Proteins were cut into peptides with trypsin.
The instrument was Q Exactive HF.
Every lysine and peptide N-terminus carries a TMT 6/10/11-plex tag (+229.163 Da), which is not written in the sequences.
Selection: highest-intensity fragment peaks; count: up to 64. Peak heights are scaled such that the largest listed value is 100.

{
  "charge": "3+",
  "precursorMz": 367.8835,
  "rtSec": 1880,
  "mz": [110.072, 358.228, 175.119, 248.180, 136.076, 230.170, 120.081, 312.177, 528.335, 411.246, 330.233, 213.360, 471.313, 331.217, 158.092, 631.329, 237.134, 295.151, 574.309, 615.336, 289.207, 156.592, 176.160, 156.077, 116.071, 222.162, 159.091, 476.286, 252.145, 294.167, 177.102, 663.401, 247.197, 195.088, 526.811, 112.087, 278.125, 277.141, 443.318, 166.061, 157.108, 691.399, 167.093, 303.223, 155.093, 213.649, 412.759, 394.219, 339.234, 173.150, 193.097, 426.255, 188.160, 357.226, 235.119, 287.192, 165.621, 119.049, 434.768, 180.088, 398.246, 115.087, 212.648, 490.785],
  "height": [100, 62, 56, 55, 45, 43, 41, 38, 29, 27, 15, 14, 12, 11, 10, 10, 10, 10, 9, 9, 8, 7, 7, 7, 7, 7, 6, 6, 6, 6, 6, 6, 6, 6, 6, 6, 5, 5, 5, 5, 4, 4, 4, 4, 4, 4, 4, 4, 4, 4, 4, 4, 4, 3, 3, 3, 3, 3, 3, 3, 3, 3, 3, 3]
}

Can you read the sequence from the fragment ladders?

The uncharged mass of the precursor at m/z 367.8835 (3+) is 1100.629 Da.

The y ladder begins at 19.018 (water plus a proton) and is read from the C-terminus:
y1 175.119: +156.101 = R
y2 312.177: +137.058 = H
y3 411.246: +99.069 = V
y4 574.309: +163.063 = Y
y5 631.329: +57.020 = G
What remains between the final y ion and the whole peptide (MH+)? 470.31 = possibly L/I + Q, after taking off the terminal +229.16 (order not shown)

b series, N-terminal residue first, counted from a proton (1.007):
b1 358.228: +357.221 = Q with the terminal +229.16
b2 471.313: +113.085 = L/I
b3 528.335: +57.022 = G
b4 691.399: +163.064 = Y
Step from the last b ion to MH+ less water: 392.23 = a gap, left open

Peptide matched to the spectrum: QIGYVHR, computed mass 1100.629 Da. The masses do not tell L from I, so that choice is not read from the ladders.

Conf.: 0.99
Identified fragments: immonium H 110.072 | b1+ 358.228 | y1+ 175.119 | immonium Y 136.076 | cleaved tag 230.170 | y2+ 312.177 | b3+ 528.335 | y3+ 411.246 | a1+ 330.233 | b2+ 471.313 | y1-NH3+ 158.092 | y5+ 631.329 | internal-VH 237.134 | y2-NH3+ 295.151 | y4+ 574.309 | y2++ 156.592 | y2-H2O+ 294.167 | a4+ 663.401 | immonium R-NH3 112.087 | a2+ 443.318 | y1-H2O+ 157.108 | b4+ 691.399 | y3-NH3+ 394.219